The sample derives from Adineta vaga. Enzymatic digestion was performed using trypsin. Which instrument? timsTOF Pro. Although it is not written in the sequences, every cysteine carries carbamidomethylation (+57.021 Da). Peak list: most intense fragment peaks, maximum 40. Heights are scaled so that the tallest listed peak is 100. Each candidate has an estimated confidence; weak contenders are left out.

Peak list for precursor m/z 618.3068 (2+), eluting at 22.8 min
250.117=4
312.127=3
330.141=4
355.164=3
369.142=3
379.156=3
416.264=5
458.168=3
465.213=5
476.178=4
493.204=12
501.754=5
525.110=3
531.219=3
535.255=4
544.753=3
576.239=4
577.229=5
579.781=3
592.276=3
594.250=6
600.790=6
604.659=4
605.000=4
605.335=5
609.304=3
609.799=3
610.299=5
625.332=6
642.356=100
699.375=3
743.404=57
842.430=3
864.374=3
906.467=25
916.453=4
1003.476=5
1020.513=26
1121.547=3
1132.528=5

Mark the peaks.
[(312.127, "b3-H2O"), (330.141, "b3"), (355.164, "int. PEQ"), (416.264, "y3"), (476.178, "b4-NH3"), (493.204, "b4"), (501.754, "y8-H2O^2"), (576.239, "b5-H2O"), (577.229, "b5-NH3"), (594.250, "b5"), (609.304, "precursor-H2O^2"), (609.799, "precursor-NH3^2"), (610.299, "precursor-NH3^2+i"), (625.332, "y5-NH3"), (642.356, "y5"), (743.404, "y6"), (906.467, "y7"), (1003.476, "y8-NH3"), (1020.513, "y8"), (1121.547, "y9")]

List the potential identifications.
NTNYTPEQIR - 99%